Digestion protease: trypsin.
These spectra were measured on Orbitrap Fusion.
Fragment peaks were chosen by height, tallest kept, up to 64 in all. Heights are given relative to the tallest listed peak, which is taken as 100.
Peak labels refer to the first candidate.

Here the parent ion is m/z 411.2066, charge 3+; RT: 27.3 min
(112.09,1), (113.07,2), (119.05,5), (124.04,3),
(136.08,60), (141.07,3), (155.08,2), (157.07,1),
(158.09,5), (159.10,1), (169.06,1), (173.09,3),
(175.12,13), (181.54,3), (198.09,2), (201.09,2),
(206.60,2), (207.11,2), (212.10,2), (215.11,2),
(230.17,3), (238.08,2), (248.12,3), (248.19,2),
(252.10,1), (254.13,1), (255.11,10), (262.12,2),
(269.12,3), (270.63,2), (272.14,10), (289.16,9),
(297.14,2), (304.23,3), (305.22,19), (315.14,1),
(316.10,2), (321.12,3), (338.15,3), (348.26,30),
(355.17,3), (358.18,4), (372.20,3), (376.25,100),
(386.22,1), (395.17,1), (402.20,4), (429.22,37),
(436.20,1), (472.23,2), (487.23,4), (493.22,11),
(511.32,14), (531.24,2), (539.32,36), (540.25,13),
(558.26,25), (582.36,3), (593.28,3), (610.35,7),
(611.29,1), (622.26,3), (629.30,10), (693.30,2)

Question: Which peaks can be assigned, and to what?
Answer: R-NH3 immonium 112.09; Y immonium 136.08; y1-NH3+ 158.09; internal-AE-CO 173.09; y1+ 175.12; internal-AE 201.09; y2-NH3+ 272.14; y2+ 289.16; intact tag 305.22; y6-H2O++ 338.15; a1+ 348.26; y3-CH4SO+ 372.20; b1+ 376.25; y4-CH4SO+ 429.22; y3+ 436.20; y4+ 493.22; a2+ 511.32; b2+ 539.32; y5-CH4SO+ 558.26; a3+ 582.36; b3+ 610.35; y5+ 622.26; y6-CH4SO+ 629.30; y6+ 693.30

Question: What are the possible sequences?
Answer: (tmtpro)-AYAEGM(ox)NR
Confidence: confident, 99%

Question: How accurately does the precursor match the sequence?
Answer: Using the theoretical m/z of 411.2069, one obtains an error of -0.6 ppm.

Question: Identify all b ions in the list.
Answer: b1, b2 and b3.

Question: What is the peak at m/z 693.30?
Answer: What appears at m/z 693.30 is y6+, namely the last 6 residues (AEGMNR), charge 1+.